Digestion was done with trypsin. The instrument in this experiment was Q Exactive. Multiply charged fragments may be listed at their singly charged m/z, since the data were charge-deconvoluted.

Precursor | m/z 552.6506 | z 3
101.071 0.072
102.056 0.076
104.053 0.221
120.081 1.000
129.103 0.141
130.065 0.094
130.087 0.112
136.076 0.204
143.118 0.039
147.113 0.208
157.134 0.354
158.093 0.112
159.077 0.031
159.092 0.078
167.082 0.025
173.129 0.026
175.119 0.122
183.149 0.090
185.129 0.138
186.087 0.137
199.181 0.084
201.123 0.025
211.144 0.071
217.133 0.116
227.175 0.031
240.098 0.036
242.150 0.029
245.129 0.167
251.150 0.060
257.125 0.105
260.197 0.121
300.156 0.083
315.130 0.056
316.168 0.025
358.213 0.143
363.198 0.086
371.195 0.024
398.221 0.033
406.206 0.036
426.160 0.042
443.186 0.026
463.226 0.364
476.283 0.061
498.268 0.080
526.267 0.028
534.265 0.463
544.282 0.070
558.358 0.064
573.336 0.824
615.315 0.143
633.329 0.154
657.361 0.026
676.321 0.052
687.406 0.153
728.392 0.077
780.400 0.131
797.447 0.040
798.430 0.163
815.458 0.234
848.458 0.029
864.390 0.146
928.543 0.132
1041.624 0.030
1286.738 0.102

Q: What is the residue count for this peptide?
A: It contains 15 residues.

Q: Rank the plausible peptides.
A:
* ALDAPFLLQENAILK (confidence 0.99)

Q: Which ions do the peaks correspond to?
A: {"101.071": "immonium Q", "102.056": "immonium E", "120.081": "immonium F", "129.103": "y1-H2O", "130.087": "y1-NH3", "147.113": "y1", "157.134": "a2", "185.129": "b2", "260.197": "y2", "300.156": "b3", "315.130": "int. ENA", "316.168": "int. APF", "358.213": "int. PFL", "371.195": "b4", "443.186": "int. QENA", "558.358": "y5", "615.315": "b6", "687.406": "y6", "728.392": "b7", "797.447": "y7-H2O", "798.430": "y7-NH3", "815.458": "y7", "928.543": "y8", "1041.624": "y9"}